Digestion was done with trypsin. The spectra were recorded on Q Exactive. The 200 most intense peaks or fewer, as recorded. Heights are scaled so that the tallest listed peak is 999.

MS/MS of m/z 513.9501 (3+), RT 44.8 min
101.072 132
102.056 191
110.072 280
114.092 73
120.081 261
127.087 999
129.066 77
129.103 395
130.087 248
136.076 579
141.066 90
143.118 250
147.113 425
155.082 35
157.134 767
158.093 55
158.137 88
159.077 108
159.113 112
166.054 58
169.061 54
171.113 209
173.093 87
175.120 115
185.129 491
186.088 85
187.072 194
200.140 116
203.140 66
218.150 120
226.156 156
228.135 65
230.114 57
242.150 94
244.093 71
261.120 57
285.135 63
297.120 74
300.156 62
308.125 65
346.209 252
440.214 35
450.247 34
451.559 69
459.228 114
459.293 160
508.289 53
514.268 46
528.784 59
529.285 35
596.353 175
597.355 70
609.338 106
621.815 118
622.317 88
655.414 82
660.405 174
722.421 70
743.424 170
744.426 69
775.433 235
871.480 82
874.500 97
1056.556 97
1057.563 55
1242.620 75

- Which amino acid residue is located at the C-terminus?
  K, that is, lysine.

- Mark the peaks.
  147.11	y1 +K
218.15	y2 +A
346.21	y4 +GA
459.29	y5 +L
596.35	y6 +H
743.42	y7 +F
871.48	y8 +Q
1056.56	y10 +GQ
528.78	y10++
1242.62	y12 +GE
621.82	y12++
185.13	b2 +IA
129.10	y1-H2O
130.09	y1-NH3
200.14	y2-H2O
157.13	a2
242.15	int AIG
244.09	int GEG
300.16	int IGE
101.07	immonium Q
102.06	immonium E
110.07	immonium H
120.08	immonium F
158.14	a2 isotope
529.29	y10++ isotope
597.36	y6 isotope
622.32	y12++ isotope
744.43	y7 isotope
1057.56	y10 isotope

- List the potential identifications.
  IAIGEGQQFHLGAAK
P(correct): 0.99

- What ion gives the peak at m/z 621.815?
  The identity of the m/z 621.815 peak is y12++: the last 12 residues (GEGQQFHLGAAK), charge 2+.

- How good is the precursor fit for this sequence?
  With a calculated m/z of 513.9475, the error comes to +5.2 ppm.